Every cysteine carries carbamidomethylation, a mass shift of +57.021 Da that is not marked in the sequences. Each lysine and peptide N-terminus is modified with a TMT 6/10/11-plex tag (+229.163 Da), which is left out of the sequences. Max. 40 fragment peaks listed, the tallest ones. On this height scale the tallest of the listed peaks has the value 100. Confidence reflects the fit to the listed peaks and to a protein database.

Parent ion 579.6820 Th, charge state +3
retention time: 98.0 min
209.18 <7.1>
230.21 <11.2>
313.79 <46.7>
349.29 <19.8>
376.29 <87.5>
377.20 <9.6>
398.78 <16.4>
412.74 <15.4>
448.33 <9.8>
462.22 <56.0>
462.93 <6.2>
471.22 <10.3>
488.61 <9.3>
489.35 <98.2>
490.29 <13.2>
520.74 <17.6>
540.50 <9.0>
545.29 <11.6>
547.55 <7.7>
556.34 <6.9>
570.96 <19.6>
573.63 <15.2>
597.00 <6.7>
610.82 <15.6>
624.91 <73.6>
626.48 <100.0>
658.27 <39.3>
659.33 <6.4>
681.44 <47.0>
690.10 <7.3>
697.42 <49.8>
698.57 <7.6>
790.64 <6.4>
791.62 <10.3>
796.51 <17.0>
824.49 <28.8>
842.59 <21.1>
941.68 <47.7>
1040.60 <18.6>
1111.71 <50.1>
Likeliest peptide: EGELPSVVAHLK [0.99]
Calculated monoisotopic mass: 1736.0238 Da; Matched intensity: 92%; Backbone bonds with an ion: 9 of 11; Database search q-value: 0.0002; Observed mass: 1736.024 Da; Order not shown by the fragments: G2-E3, P5-S6
Peak annotations: 313.79 y3++ | 349.29 y4++ | 376.29 y1+ | 377.20 y1+ isotope | 398.78 y5++ | 412.74 b6-H2O++ | 448.33 y6++ | 462.22 b7-H2O++ | 471.22 b7++ | 489.35 y2+ | 490.29 y2+ isotope | 520.74 b8++ | 540.50 y8++ | 545.29 b3+ | 547.55 b9-H2O++ | 556.34 b9++ | 573.63 precursor-H2O+++ | 597.00 y9++ | 624.91 b10++ | 626.48 y3+ | 658.27 b4+ | 659.33 b4+ isotope | 681.44 b11++ | 690.10 y11++ | 697.42 y4+ | 698.57 y4+ isotope | 796.51 y5+ | 824.49 b6-H2O+ | 842.59 b6+ | 941.68 b7+ | 1040.60 b8+ | 1111.71 b9+

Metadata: Taxonomy: Paratrimastix pyriformis. The sample: material: cells; tmt channels: differential centrifugation subcellular fractions (LOPIT). The proteins were cleaved with trypsin. The spectra come from Orbitrap Fusion, and fragmentation was by CID. Fragments were measured at unit resolution, so match them within 0.5 m/z.